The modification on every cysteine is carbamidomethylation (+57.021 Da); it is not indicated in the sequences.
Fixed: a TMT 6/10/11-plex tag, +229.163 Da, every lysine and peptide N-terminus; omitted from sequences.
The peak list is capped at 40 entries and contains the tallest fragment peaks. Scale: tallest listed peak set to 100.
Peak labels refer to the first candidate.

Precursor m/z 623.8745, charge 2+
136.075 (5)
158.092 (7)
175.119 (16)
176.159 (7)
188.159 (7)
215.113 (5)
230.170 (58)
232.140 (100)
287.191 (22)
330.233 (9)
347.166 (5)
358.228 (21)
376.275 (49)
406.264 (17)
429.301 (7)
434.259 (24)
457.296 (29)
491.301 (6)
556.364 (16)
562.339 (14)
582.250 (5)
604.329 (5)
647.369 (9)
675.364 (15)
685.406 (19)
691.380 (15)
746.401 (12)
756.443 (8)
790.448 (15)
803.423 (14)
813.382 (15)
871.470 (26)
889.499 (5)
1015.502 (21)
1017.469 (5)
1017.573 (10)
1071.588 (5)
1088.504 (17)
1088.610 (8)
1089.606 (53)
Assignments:
| m/z | ion |
|---|---|
| 376.275 | y1 +K |
| 491.301 | y2 +D |
| 562.339 | y3 +A |
| 691.380 | y4 +E |
| 790.448 | y5 +V |
| 287.191 | b1 +G |
| 358.228 | b2 +A |
| 457.296 | b3 +V |
| 556.364 | b4 +V |
| 685.406 | b5 +E |
| 756.443 | b6 +A |
| 871.470 | b7 +D |
| 330.233 | a2 |
| 429.301 | a3 |
| 230.170 | cleaved tag |
Possible peptides:
#1 GAVVEADK [0.99]
Modifications: only the fixed ones; Molecular formula: C49[13C]8H97N11[15N]2O17; Intensity explained: 44%; Bonds covered: 7 of 7; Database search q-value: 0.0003; Protein: Dynein heavy chain, cytoplasmic (NEMVEDRAFT_v1g241316, A7RXA1); Location: 123-130; Protein's organism: Nematostella vectensis

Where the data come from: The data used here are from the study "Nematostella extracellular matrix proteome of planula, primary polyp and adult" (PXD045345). The sample under study is from Nematostella vectensis. Recorded for this sample: material: decellularized mesoglea (extracellular matrix). The protein sample was treated with trypsin for digestion. The peptides were measured on Q Exactive.